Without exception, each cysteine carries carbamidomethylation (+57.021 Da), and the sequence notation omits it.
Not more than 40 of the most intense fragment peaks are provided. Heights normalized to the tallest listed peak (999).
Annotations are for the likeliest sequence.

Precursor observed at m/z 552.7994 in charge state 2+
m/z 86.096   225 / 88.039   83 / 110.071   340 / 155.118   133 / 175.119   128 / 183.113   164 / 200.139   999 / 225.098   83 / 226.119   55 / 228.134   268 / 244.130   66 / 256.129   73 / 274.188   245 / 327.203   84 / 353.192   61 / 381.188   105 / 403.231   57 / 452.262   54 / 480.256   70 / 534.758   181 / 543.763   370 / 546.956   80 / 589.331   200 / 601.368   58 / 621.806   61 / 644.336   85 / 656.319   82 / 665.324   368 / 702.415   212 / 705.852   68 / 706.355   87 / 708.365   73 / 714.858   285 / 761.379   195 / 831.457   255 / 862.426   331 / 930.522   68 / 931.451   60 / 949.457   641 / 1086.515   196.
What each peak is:
- 175.12: y1
- 601.37: y5
- 702.42: y6
- 831.46: y7
- 930.52: y8
- 256.13: b3-H2O
- 86.10: imm(L/I)
First choice: SSVETEAIIR 90%
Molecular formula: C46H81N13O18
Error: +1.8 ppm
Cleavages seen: 5 of 9
Order taken from the database: E6-I9
Likely co-fragmented peptide: NLVSGVHSTGDSVEVR, charge 3, m/z 552.62; its peaks: b2 228.13, y2 274.19, b3 327.20, y3 403.23, y5 589.33, y7 761.38, y8 862.43, y9 949.46, y10 1086.52

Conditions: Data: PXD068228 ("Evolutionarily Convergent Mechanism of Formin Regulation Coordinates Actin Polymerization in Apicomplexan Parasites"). Organism: Toxoplasma gondii ME49. Sample details: strain: ME49; extract: in-gel tryptic digest. The peptides come from proteins digested with trypsin. Mass spectrometer used: Orbitrap Eclipse.